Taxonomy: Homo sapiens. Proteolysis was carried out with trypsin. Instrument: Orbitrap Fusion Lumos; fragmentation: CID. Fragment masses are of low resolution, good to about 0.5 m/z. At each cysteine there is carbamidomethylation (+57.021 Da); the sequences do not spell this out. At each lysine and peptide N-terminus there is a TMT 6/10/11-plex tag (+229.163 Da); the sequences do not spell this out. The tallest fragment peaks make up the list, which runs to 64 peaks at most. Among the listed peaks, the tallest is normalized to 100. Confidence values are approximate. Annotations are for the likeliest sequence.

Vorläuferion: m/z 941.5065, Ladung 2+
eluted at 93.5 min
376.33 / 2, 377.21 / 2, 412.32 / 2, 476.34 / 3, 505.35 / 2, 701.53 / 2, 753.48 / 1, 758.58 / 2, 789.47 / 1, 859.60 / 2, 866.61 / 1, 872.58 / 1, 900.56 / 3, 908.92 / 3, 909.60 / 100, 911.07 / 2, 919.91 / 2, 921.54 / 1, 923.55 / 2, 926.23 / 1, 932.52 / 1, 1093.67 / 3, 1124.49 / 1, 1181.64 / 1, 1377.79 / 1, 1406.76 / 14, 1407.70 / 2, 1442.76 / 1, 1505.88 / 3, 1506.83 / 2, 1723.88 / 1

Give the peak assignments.
y(1)+: 376.33
y(2)+: 505.35
y(4)+: 701.53
y(5)+: 758.58
y(6)+: 859.60
y(8)+: 1093.67
y(11)+: 1406.76
y(12)+: 1505.88
b(2)+: 476.34
b(5)+: 789.47
b(9)+: 1181.64
b(11)+: 1377.79
b(12)+: 1506.83
y(11)+ isotope: 1407.70

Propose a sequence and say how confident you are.
M[Oxidation]VPSEFSTGPVEK [99%]

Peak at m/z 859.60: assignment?
At m/z 859.60 the ion is y(6)+, which denotes the last 6 residues (TGPVEK), charge 1+.

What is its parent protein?
INO80 complex subunit C (INO80C, Q6PI98), residues 64 to 76.

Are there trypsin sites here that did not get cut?
No, none.